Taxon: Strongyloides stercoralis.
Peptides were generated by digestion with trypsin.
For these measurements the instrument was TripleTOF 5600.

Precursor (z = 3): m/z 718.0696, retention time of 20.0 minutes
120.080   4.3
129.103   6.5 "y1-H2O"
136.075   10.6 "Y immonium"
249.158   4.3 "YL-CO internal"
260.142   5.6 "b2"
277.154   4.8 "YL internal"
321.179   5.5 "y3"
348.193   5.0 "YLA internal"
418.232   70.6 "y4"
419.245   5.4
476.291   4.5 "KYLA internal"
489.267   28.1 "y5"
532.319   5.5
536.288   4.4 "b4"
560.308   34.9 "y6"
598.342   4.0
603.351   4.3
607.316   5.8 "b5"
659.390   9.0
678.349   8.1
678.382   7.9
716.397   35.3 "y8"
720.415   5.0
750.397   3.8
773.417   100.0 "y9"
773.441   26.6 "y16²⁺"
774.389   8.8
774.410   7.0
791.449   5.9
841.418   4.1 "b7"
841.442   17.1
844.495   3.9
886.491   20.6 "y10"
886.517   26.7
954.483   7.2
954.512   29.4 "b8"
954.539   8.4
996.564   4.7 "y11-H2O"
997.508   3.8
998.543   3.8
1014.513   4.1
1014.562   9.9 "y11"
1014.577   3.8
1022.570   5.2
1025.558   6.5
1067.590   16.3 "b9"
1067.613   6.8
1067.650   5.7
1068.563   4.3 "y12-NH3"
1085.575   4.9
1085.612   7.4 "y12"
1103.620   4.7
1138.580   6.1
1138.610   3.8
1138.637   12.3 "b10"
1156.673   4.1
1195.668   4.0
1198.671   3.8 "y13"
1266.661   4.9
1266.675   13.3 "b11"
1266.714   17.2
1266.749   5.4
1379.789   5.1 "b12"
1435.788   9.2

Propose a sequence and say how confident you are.
MKYLAAYLLAQLGGVAAPSSK
Reliability: 0.99

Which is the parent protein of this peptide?
Large ribosomal subunit protein P2 (A0AAF5DE57), residues 1 to 21 (not unique: other genes encoding it, 1).